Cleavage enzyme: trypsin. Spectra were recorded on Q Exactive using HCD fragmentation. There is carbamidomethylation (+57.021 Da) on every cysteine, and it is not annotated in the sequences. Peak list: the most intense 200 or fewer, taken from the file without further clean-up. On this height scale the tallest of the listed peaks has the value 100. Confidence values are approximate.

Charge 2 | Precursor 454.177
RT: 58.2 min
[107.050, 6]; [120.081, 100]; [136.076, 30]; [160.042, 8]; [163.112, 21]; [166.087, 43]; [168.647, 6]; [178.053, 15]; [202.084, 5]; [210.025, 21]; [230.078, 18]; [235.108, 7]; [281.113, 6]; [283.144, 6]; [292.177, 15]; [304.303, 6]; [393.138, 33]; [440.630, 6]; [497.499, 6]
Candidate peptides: {"NDYFSDF": 0.90}
Formula: C42H50N8O15
Calculated mass: 906.3396 Da
Residues whose order the peaks leave open: N1-D2, F4-S5
Fragment assignments: 166.087 -> y1, 281.113 -> y2, 230.078 -> b2, 393.138 -> b3, 202.084 -> a2, 235.108 -> int FS, 120.081 -> imm. F, 136.076 -> imm. Y